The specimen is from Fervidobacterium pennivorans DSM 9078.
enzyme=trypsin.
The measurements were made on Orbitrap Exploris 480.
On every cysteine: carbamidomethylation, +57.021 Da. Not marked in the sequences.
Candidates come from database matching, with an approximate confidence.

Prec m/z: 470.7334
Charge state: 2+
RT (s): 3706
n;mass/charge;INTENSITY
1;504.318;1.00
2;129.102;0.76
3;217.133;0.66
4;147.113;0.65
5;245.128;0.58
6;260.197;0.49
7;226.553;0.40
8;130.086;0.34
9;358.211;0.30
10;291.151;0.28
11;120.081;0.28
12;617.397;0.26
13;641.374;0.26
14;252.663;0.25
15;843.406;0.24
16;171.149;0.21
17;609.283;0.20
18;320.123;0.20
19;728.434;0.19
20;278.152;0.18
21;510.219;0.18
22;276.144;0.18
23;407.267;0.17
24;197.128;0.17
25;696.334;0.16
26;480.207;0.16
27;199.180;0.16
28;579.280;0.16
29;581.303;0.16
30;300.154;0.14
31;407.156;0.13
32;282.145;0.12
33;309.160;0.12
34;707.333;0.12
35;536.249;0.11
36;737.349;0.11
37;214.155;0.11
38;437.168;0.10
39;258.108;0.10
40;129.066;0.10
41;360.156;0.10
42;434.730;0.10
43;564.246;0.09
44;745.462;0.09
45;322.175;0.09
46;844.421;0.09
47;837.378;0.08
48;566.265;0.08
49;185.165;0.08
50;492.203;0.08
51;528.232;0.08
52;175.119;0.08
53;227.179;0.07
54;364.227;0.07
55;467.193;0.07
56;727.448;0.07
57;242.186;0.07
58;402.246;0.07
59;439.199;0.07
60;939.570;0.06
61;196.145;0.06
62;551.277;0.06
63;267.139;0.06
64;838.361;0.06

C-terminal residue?
Lysine (K)

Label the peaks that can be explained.
147.113 (y1 +K), 278.152 (y2 +M), 581.303 (y5 +GFV), 696.334 (y6 +D), 843.406 (y7 +F), 245.128 (b2 +PF), 360.156 (b3 +D), 564.246 (b5 +GF), 129.102 (y1-H2O), 130.086 (y1-NH3), 217.133 (a2), 536.249 (a5), 320.123 (FDG internal), 467.193 (FDGF internal), 120.081 (immonium F)

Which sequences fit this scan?
1. PFDGFVMK | 0.99

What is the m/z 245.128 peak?
m/z 245.128: b2, the first 2 residues (PF), charge 1+.

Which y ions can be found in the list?
y1, y2, y5, y6 and y7.